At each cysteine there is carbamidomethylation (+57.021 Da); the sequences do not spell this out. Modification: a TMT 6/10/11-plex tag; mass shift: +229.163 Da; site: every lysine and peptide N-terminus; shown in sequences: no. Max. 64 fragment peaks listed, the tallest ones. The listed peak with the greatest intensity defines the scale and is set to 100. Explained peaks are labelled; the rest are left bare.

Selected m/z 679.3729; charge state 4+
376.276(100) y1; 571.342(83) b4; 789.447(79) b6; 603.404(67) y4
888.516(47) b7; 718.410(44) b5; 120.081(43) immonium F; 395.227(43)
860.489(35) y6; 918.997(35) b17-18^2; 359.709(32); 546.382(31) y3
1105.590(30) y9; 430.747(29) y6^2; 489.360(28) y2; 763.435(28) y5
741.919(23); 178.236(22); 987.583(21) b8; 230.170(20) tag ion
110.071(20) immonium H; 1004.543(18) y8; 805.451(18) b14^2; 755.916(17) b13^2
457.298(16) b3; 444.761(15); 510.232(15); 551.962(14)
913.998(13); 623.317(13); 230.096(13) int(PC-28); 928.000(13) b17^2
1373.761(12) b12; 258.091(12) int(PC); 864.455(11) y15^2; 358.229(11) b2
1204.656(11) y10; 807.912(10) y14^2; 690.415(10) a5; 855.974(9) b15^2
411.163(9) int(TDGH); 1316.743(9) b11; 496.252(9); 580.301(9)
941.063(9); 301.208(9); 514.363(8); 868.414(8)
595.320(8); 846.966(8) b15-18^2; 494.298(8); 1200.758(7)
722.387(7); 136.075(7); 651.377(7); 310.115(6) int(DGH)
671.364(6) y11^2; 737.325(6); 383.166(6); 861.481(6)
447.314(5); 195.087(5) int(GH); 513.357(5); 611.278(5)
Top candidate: GAVNFAVVITDGHVTGSPCGGIK
How sure: 0.99
Runners-up: nothing close
Chemical formula: C114[13C]8H198N30[15N]2O35S; Mass error: -0.1 ppm; Share of listed intensity explained: 75%; Bonds covered: 19 of 22; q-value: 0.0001; Protein match: VWFA domain-containing protein (COL6A2, A0ABI8AFK9); Species: Felis catus; Observed mass: 2713.462 Da; Residues the ladder does not order: G1-A2, T10-D11, G16-S17

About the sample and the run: Organism of origin: Felis catus. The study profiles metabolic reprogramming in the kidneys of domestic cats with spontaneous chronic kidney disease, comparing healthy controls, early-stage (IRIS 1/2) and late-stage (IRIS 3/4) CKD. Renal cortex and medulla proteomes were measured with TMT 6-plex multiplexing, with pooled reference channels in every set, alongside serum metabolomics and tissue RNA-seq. Recorded for this sample: material: kidney medulla. Peptides were generated by digestion with trypsin. These spectra were measured on Orbitrap Fusion Lumos.